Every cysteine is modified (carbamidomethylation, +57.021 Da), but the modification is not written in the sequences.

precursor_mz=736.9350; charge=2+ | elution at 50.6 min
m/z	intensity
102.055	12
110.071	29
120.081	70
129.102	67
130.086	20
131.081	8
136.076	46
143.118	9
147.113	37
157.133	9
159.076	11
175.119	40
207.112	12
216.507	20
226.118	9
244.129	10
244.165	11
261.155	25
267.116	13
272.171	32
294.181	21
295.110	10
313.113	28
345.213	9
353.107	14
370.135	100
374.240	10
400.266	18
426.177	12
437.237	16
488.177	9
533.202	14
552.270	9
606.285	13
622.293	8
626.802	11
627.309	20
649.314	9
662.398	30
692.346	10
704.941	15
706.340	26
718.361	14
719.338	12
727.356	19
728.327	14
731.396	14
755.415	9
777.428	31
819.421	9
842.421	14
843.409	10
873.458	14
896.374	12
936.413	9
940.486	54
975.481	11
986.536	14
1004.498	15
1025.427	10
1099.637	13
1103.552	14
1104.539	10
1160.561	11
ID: RAVM(ox)VSNVLLINK
Confidence: 0.90
Modified residues: oxidation on M4
Theoretical neutral mass: 1471.8545 Da
Mass error: +0.7 ppm
Share of listed intensity explained: 18%
Bonds covered: 5 of 12
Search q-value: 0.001
Protein match: Guanine deaminase (Gda, Q9R111)
Position in protein: 345-357
Organism: Mus musculus
Measured neutral mass: 1471.855 Da
Order not fixed by the main ion series: R1-V8
What each peak is: 147.11: y1; 261.16: y2; 374.24: y3; 873.46: b8; 437.24: b8^2+; 986.54: b9; 1099.64: b10; 129.10: y1-H2O; 130.09: y1-NH3; 244.13: y2-NH3

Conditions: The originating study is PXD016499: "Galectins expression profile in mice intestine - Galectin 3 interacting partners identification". The sample is from Mus musculus. Sample details: strain: C57BL/6; material: jejunum enterocytes. Proteins were proteolysed with trypsin. Fragmented by HCD.